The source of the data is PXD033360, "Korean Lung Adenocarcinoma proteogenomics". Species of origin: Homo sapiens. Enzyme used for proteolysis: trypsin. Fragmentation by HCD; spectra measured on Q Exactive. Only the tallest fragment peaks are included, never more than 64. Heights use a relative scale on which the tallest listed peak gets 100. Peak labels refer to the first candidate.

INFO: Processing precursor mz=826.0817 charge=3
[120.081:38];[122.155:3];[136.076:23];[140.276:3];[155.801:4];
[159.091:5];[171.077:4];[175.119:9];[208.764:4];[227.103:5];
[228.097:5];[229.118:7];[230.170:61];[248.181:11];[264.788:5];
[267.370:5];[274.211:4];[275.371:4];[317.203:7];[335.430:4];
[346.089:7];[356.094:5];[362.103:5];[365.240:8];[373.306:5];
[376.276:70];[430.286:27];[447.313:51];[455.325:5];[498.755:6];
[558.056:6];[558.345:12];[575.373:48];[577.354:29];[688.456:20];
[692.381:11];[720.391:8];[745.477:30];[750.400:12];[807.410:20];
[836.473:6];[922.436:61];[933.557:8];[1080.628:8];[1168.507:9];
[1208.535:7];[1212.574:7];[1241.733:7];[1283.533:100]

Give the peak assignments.
376.276 y1, 447.313 y2, 575.373 y3, 688.456 y4, 745.477 y5, 933.557 y7, 1080.628 y8, 317.203 b1, 430.286 b2, 577.354 b3, 692.381 b4, 807.410 b5, 922.436 b6, 1168.507 b8, 1283.533 b9, 558.345 y3-NH3, 229.118 internal-DI, 346.089 internal-DDD, 362.103 internal-DDM, 120.081 immonium F, 230.170 tag ion

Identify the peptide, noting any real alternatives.
1. [TMT6plex]-SIFDDDMDDIFSTGIQAK[TMT6plex] (confidence 99%)

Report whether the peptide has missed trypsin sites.
No site was missed.

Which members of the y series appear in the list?
y1, y2, y3, y4, y5, y7 and y8.

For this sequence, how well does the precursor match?
The mass error is -0.5 ppm, as the calculated m/z is 826.0821.